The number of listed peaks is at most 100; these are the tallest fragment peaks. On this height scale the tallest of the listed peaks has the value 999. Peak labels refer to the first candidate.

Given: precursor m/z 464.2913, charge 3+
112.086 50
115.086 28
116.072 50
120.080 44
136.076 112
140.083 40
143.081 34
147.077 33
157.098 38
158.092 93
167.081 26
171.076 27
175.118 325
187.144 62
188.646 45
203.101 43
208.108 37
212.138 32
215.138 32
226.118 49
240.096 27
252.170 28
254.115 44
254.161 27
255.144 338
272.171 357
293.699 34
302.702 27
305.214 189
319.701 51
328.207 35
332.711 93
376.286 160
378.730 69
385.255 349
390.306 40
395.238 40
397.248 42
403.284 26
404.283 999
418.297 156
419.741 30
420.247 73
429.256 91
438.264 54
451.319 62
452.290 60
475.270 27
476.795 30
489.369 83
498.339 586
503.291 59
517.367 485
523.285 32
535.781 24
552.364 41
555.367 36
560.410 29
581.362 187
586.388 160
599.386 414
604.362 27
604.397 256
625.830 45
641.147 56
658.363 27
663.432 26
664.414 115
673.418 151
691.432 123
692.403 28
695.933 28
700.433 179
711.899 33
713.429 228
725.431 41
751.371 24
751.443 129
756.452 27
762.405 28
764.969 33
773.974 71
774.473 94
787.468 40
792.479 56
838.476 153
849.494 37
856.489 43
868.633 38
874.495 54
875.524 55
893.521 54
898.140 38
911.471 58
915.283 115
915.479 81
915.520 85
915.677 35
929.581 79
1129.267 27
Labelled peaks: 175.12 (y1 +R) | 272.17 (y2 +P) | 385.26 (y3 +L) | 498.34 (y4 +L) | 599.39 (y5 +T) | 700.43 (y6 +T) | 787.47 (y7 +S) | 874.50 (y8 +S) | 404.28 (b1 +[TMTpro]-V) | 517.37 (b2 +L) | 604.40 (b3 +S) | 691.43 (b4 +S) | 792.48 (b5 +T) | 893.52 (b6 +T) | 158.09 (y1-NH3) | 254.16 (y2-H2O) | 255.14 (y2-NH3) | 856.49 (y8-H2O) | 586.39 (b3-H2O) | 673.42 (b4-H2O) | 774.47 (b5-H2O) | 875.52 (b6-H2O) | 376.29 (a1) | 489.37 (a2) | 663.43 (a4) | 695.93 (precursor^2) | 187.14 (TL-CO internal) | 203.10 (TT internal) | 215.14 (TL internal) | 112.09 (imm R-NH3) | 305.21 (whole tag)
Rank 1: [TMTpro]-VLSSTTLLPR, very high
Modified residues: a TMTpro tag on the N-terminus
Calculated monoisotopic mass: 1389.8516 Da
Mass error: +0.3 ppm
Matched intensity: 61%
Bonds covered: 9 of 9
Measured neutral mass: 1389.852 Da

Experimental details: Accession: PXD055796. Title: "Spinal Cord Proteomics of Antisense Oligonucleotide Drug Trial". The biological source of the sample is Homo sapiens. The sample: run type: fraction series; material: spinal cord tissue; extract: high-pH reversed-phase peptide fraction; fraction: 23. Proteolytic enzyme: trypsin. MS2 spectra: HCD, acquired on Orbitrap Astral.